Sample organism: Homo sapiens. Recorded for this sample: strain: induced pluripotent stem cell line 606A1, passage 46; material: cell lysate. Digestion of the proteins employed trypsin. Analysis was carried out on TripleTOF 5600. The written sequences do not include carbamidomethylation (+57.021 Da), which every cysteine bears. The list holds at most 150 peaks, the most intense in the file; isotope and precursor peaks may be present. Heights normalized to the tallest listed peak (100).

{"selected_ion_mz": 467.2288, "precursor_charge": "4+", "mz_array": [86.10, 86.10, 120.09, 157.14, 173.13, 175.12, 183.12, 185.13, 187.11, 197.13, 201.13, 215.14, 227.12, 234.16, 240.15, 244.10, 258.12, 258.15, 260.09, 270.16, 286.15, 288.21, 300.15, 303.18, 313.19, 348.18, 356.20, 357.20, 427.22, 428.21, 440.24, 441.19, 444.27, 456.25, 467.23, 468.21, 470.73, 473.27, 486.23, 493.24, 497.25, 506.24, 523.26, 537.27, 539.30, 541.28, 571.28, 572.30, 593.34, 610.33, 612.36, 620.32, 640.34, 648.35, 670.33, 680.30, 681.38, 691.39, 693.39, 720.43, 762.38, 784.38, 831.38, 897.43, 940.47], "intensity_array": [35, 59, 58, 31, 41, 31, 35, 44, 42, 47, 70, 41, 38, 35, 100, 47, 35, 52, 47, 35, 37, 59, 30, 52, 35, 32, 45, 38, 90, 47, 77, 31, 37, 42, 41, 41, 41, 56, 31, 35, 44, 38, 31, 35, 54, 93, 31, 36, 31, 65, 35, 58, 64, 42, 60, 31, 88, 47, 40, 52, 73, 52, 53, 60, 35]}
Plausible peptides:
- ALQDLENAASGDAAVHQR (99%)
Modified residues: none
Precursor mass error: -8.9 ppm
Bond coverage: 13 of 17
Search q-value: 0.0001
Protein: Regulation of nuclear pre-mRNA domain-containing protein 1A (RPRD1A, Q96P16)
Position in protein: 169-186
Protein's organism: Homo sapiens
Neutral mass: 1864.886 Da
Order not shown by the fragments: A1-L2, L5-E6, G11-D12
Peak identities: {"86.10": "imm. L/I", "175.12": "y1+", "185.13": "b2+", "286.15": "y2-NH3+", "303.18": "y2+", "313.19": "b3+", "427.22": "y8++", "428.21": "b4+", "440.24": "y3+", "467.23": "p++++", "470.73": "y9++", "497.25": "y10-H2O++", "539.30": "y4+", "610.33": "y5+", "670.33": "b6+", "681.38": "y6+", "784.38": "b7+", "940.47": "y9+"}